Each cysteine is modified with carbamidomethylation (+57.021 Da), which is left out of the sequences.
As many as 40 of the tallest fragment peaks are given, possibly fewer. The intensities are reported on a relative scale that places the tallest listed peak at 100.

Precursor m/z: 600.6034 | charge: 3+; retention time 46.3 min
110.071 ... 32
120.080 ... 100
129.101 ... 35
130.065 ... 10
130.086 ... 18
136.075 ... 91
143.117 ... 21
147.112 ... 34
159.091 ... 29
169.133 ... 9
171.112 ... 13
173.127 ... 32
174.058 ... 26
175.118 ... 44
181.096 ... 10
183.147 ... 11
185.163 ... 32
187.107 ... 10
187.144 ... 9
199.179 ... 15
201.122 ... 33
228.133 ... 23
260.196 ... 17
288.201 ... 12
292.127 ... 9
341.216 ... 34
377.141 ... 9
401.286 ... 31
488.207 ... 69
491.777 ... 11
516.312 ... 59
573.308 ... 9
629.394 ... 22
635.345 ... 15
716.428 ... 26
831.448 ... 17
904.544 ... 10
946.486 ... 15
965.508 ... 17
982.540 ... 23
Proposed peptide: GGFDGEYQDDSLDLLR
Reliability: 0.99
Molecular formula: C77H114N20O30 | Precursor error: -7.0 ppm | Bonds covered: 9 of 15 | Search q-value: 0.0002 | From protein: DnaJ homolog subfamily C member 21 (DNAJC21, Q5F1R6) | Protein positions: 75-90 | Species: Homo sapiens | Neutral mass: 1798.788 Da
Matched peaks:
110.071 ... 32 "none"
120.080 ... 100 "Imm-F"
129.101 ... 35 "none"
130.065 ... 10 "none"
130.086 ... 18 "none"
136.075 ... 91 "Imm-Y"
143.117 ... 21 "none"
147.112 ... 34 "none"
159.091 ... 29 "none"
169.133 ... 9 "none"
171.112 ... 13 "none"
173.127 ... 32 "SL-28 internal"
174.058 ... 26 "none"
175.118 ... 44 "y1"
181.096 ... 10 "none"
183.147 ... 11 "none"
185.163 ... 32 "none"
187.107 ... 10 "none"
187.144 ... 9 "none"
199.179 ... 15 "none"
201.122 ... 33 "SL internal"
228.133 ... 23 "none"
260.196 ... 17 "none"
288.201 ... 12 "y2"
292.127 ... 9 "YQ internal"
341.216 ... 34 "none"
377.141 ... 9 "b4"
401.286 ... 31 "y3"
488.207 ... 69 "none"
491.777 ... 11 "none"
516.312 ... 59 "y4"
573.308 ... 9 "none"
629.394 ... 22 "y5"
635.345 ... 15 "none"
716.428 ... 26 "y6"
831.448 ... 17 "y7"
904.544 ... 10 "none"
946.486 ... 15 "y8"
965.508 ... 17 "none"
982.540 ... 23 "none"

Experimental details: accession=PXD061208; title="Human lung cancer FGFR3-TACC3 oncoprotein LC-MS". The sample was taken from Homo sapiens. Conditions of this sample: strain: A549; material: cell lysate immunoprecipitate; extract: anti-FLAG immunoprecipitation. Proteins were cut into peptides with trypsin. The fragmentation method was HCD, and the measurements were made on Orbitrap Exploris 480.